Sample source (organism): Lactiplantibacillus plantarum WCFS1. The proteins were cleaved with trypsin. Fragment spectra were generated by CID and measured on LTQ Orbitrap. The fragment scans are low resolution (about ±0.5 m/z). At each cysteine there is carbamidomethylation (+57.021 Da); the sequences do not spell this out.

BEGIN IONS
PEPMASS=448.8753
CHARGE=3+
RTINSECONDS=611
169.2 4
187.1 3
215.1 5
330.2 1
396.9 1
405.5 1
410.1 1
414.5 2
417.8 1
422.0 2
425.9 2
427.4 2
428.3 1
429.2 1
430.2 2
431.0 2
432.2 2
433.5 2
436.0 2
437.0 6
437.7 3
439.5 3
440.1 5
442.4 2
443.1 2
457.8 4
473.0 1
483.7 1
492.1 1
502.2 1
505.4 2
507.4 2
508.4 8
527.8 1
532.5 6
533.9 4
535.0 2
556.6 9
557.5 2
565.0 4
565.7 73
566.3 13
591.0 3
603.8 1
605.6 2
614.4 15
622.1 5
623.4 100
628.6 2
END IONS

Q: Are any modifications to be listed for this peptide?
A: Yes. On the peptide: oxidation on M10.

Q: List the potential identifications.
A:
* VDDTSYNKQM[Oxidation]K | 99%

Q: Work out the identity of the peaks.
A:
m/z 623.4: y10++
m/z 565.7: y9++
m/z 614.4: y10-H2O++
m/z 556.6: y9-H2O++
m/z 508.4: y8++
m/z 215.1: b2
m/z 457.8: y7++
m/z 187.1: a2

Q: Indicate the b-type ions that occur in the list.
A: b2.

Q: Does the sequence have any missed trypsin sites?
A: n = 1; after K8.